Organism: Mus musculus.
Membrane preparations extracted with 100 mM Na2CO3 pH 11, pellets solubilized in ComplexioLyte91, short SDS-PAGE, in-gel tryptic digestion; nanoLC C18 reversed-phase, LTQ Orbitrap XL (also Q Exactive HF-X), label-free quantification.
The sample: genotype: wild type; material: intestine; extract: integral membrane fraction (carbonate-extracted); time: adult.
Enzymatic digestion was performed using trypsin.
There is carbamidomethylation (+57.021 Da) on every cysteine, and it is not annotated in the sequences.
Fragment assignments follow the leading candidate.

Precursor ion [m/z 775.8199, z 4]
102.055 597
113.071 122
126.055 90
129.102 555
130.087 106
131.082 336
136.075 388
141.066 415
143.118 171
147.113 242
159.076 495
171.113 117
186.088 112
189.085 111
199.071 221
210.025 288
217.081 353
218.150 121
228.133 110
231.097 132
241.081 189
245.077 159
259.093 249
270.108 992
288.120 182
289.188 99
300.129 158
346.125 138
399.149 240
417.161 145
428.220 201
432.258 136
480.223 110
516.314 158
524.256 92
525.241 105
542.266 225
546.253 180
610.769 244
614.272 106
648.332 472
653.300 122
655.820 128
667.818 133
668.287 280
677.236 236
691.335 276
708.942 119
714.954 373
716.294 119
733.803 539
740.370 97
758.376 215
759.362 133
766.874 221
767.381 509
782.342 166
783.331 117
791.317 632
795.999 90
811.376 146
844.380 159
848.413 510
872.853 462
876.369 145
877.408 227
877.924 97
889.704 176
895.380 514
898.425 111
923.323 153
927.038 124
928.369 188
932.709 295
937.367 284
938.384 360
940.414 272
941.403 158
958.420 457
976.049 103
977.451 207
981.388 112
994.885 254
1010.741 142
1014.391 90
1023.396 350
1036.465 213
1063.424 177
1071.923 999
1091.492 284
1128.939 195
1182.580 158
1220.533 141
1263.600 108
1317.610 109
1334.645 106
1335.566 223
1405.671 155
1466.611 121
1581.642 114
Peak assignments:
* 147.113 = y1
* 432.258 = y3
* 648.332 = y5
* 848.413 = y7
* 977.451 = y8
* 1091.492 = y9
* 546.253 = y9(2+)
* 1220.533 = y10
* 610.769 = y10(2+)
* 1335.566 = y11
* 668.287 = y11(2+)
* 1466.611 = y12
* 733.803 = y12(2+)
* 1581.642 = y13
* 791.317 = y13(2+)
* 872.853 = y14(2+)
* 937.367 = y15(2+)
* 994.885 = y16(2+)
* 1023.396 = y17(2+)
* 1071.923 = y18(2+)
* 714.954 = y18(3+)
* 1128.939 = y19(2+)
* 876.369 = y23(3+)
* 895.380 = y24(3+)
* 938.384 = y25(3+)
* 981.388 = y26(3+)
* 159.076 = b2
* 288.120 = b3
* 417.161 = b4
* 716.294 = b8
* 844.380 = b9
* 958.420 = b10
* 614.272 = b13(2+)
* 129.102 = y1-18
* 130.087 = y1-17
* 759.362 = y6-18
* 480.223 = y8-18(2+)
* 928.369 = y15-18(2+)
* 1014.391 = y17-18(2+)
* 1063.424 = y18-17(2+)
* 141.066 = b2-18
* 270.108 = b3-18
* 399.149 = b4-18
* 940.414 = b10-18
* 941.403 = b10-17
* 131.082 = a2
* 186.088 = GQ internal
* 189.085 = SE-28 internal
* 199.071 = SE-18 internal
* 217.081 = SE internal
* 231.097 = EE-28 internal
* 241.081 = EE-18 internal
* 245.077 = DE internal
* 259.093 = EE internal
* 300.129 = GGGQ internal
* 346.125 = SEE internal
* 677.236 = PGDEYD internal
* 102.055 = imm(E)
* 136.075 = imm(Y)
Hits:
1. ASEEGGGQKNPGDEYDMDENEAESEREK (confidence 0.99)
Modifications: none
Elemental formula: C122H186N36O57S
Theoretical neutral mass: 3099.2483 Da
Mass error: +0.7 ppm
Explained intensity: 72%
Taxon: Mus musculus
Order taken from the database: A1-S2, G6-Q8, A22-E23, S24-E25, R26-E27